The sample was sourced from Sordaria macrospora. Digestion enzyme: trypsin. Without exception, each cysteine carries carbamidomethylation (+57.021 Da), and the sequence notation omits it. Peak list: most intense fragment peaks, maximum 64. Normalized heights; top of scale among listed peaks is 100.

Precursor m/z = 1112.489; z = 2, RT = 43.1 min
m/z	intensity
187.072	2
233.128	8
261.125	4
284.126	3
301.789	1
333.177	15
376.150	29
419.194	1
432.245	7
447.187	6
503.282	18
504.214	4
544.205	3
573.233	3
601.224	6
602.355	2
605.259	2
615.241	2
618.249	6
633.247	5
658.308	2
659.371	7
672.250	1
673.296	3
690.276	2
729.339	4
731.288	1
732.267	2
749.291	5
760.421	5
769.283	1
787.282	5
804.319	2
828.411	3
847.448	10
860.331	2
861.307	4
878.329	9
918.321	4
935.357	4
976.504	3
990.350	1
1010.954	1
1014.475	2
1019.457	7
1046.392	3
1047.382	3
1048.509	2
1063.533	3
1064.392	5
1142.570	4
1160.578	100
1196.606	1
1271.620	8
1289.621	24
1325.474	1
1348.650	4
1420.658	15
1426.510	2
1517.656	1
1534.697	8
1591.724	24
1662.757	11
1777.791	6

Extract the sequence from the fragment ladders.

Neutral precursor mass: 2222.963 Da, from m/z 1112.489 at charge 2+.

y series, read from the C-terminus, starting from water plus a proton (19.018):
y? 333.177: +314.159 = a gap that could be K + W
y? 432.245: +99.068 = V
y? 503.282: +71.037 = A
y? 602.355: +99.073 = V
y? 659.371: +57.016 = G
y? 760.421: +101.050 = T
y? 847.448: +87.027 = S
y? 976.504: +129.056 = E
y? 1063.533: +87.029 = S
y? 1160.578: +97.045 = P
y? 1289.621: +129.043 = E
y? 1420.658: +131.037 = M
y? 1534.697: +114.039 = N
y? 1591.724: +57.027 = G
y? 1662.757: +71.033 = A
y? 1777.791: +115.034 = D
From: last y ion; to: whole peptide (MH+); difference: 446.18 = a stretch that the mass alone does not identify

b ions in order from the N-terminus, measured from a proton (1.007):
b? 187.072: +186.065 = a gap that could be W, or A + D, or E + G
b? 284.126: +97.054 = P
b? 447.187: +163.061 = Y
b? 633.247: +186.060 = a gap that could be W, or A + D, or E + G
b? 690.276: +57.029 = G
b? 804.319: +114.043 = N
b? 935.357: +131.038 = M
b? 1064.392: +129.035 = E

That gives <gap 186.065>PYDAGNMEPSESTGVAV<gap 314.159>; these steps do not settle the rest.

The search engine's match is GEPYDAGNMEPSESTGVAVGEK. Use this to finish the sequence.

Gap 186.065 -> GE (186.064)
Gap 314.159 -> GEK (314.159)
Whole peptide: calculated 2222.964 Da, measured 2222.963.

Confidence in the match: secure, 99%
Marked peaks: 333.177 (y3); 432.245 (y4); 503.282 (y5); 602.355 (y6); 659.371 (y7); 760.421 (y8); 847.448 (y9); 976.504 (y10); 1063.533 (y11); 1160.578 (y12); 1289.621 (y13); 1420.658 (y14); 1534.697 (y15); 1591.724 (y16); 1662.757 (y17); 1777.791 (y18); 1019.457 (y20^2); 187.072 (b2); 284.126 (b3); 447.187 (b4); 633.247 (b6); 690.276 (b7); 804.319 (b8); 935.357 (b9); 1064.392 (b10); 1142.570 (y12-H2O); 1271.620 (y13-H2O); 1517.656 (y15-NH3); 1010.954 (y20-NH3^2); 544.205 (b5-H2O); 615.241 (b6-H2O); 787.282 (b8-NH3); 918.321 (b9-NH3); 1046.392 (b10-H2O); 1047.382 (b10-NH3); 419.194 (a4); 605.259 (a6); 233.128 (PY-CO internal); 261.125 (PY internal); 376.150 (PYD internal); 618.249 (PYDAGN internal)